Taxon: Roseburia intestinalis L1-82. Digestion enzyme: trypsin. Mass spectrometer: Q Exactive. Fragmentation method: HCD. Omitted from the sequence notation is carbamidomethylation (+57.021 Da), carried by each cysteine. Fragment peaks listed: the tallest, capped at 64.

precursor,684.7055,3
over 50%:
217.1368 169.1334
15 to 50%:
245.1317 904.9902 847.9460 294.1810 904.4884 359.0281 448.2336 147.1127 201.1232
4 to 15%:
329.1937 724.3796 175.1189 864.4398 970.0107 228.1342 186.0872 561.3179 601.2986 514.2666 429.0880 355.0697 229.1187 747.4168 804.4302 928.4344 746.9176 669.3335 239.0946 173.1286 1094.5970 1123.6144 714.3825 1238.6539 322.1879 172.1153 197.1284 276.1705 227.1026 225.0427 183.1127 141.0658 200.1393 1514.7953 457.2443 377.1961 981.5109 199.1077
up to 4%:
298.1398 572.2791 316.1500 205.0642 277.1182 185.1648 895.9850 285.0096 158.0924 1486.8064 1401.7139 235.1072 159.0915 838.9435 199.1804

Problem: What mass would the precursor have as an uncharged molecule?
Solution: Result 2051.095 Da; calc: (m/z − 1.00728) × 3.

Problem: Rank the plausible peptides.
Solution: IMISDVNRPALQLSGYFK (prob. 99%)

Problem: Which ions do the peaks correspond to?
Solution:
y1 147.11
y2 294.18
y3 457.24
y4 514.27
y5 601.30
y6 714.38
y10 1123.61
y13(2+) 746.92
y14(2+) 804.43
y15(2+) 847.95
y16(2+) 904.49
y17(2+) 970.01
b2 245.13
y2-18 276.17
y15-18(2+) 838.94
a2 217.14
internal IS-28 173.13
internal IS-18 183.11
internal IS 201.12
internal ISD-18 298.14
internal ISD 316.15
y13(2+) M+1 747.42
y16(2+) M+1 904.99

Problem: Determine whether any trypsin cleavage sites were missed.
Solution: Zero missed sites.

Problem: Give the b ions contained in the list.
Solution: b2.

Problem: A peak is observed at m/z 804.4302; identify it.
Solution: m/z 804.4302 is identified as y14(2+), representing the last 14 residues (DVNRPALQLSGYFK), charge 2+.